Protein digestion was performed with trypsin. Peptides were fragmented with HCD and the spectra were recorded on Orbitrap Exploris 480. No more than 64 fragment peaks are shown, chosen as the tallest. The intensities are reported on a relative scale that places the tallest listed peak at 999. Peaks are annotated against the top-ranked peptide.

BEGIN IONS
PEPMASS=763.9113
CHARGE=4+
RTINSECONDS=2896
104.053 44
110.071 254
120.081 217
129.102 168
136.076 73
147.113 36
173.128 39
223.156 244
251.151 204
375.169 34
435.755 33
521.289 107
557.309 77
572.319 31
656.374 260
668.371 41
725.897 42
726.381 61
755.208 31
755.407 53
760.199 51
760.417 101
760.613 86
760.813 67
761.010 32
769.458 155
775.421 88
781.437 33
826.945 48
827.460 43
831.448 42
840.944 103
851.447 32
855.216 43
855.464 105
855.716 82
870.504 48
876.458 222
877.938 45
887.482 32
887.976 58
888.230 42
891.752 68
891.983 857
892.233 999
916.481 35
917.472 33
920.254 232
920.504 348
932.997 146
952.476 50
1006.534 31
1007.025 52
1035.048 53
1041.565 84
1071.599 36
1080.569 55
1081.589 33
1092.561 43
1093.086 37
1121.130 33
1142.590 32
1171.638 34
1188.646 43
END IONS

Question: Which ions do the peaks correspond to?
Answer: 147.113 [y1 +K]; 952.476 [y9]; 1080.569 [y10 +K]; 668.371 [y13^2 +AAI]; 775.421 [y15^2 +VD]; 840.944 [y16^2 +M]; 876.458 [y17^2 +A]; 932.997 [y18^2 +L]; 1006.534 [y19^2 +F]; 1035.048 [y20^2 +G]; 1142.590 [y22^2 +TN]; 557.309 [b5]; 656.374 [b6 +V]; 769.458 [b7 +I]; 870.504 [b8 +T]; 435.755 [b8^2]; 1041.565 [b10 +NG]; 521.289 [b10^2]; 1188.646 [b11 +F]; 129.102 [y1-18]; 1093.086 [b21-17^2]; 104.053 [immonium M]; 120.081 [immonium F]

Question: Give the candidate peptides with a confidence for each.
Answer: RITDAVITNGFLAMVDAAIKTGKCSETVK, 99%

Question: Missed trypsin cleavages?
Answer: 3 altogether: after R1, K20 and K23.

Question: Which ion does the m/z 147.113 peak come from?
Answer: m/z 147.113 is due to y1, that is, the last residue (K), charge 1+.

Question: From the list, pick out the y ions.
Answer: y1, y9, y10, y13, y15, y16, y17, y18, y19, y20 and y22.

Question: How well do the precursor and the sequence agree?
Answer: Compared with the calculated m/z (763.9097), the error amounts to +2.1 ppm.